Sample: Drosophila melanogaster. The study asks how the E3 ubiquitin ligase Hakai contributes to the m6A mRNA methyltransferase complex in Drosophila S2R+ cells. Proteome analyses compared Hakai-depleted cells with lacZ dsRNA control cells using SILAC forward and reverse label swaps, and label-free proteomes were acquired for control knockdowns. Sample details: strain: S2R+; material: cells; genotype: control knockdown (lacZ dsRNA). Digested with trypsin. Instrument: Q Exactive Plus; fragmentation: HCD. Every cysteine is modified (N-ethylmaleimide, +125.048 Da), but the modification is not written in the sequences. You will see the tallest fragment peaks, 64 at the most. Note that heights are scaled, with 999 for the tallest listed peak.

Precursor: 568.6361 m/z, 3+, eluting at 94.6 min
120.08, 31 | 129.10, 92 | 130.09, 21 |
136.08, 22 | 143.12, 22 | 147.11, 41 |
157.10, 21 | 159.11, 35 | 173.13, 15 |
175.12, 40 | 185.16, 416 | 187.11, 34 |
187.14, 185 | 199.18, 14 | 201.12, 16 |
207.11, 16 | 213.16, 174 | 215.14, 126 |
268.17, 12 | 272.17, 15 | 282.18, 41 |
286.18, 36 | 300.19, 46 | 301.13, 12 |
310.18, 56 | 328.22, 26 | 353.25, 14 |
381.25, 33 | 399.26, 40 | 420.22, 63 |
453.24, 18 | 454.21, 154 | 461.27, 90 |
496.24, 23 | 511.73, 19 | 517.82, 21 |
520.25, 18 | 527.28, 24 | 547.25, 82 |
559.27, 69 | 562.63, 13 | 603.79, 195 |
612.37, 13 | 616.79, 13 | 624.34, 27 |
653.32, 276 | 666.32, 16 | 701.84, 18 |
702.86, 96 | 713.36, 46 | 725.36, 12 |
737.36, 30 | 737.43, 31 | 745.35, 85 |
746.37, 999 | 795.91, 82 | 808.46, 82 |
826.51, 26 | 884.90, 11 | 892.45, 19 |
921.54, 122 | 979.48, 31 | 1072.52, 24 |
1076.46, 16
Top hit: LVSVVIADSREDSASR [0.99]
Mods: none
Elemental formula: C70H122N22O27
Calculated mass: 1702.8850 Da
Cleavages seen: 10 of 15
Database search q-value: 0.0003
Neutral mass: 1702.886 Da
Peak identities: 746.37 (y14^2), 185.16 (a2), 653.32 (y12^2), 603.79 (y11^2), 213.16 (b2), 454.21 (y8^2), 702.86 (y13^2), 795.91 (y15^2), 547.25 (y10^2), 420.22 (y4), 300.19 (b3), 282.18 (b3-H2O), 175.12 (y1), 399.26 (b4), 286.18 (int VSV), 159.11 (int VS-CO), 187.11 (int VS), 381.25 (b4-H2O), 511.73 (y9^2), 1076.46 (y10-NH3), 562.63 (prec-H2O^3), 268.17 (int VSV-H2O)
Likely co-fragmented peptide: TLLALKGEYK (2+), giving 147.11 (y1), 215.14 (b2), 310.18 (y2), 328.22 (b3), 496.24 (y4), 624.34 (y5), 808.46 (y7), 826.51 (b8), 921.54 (y8)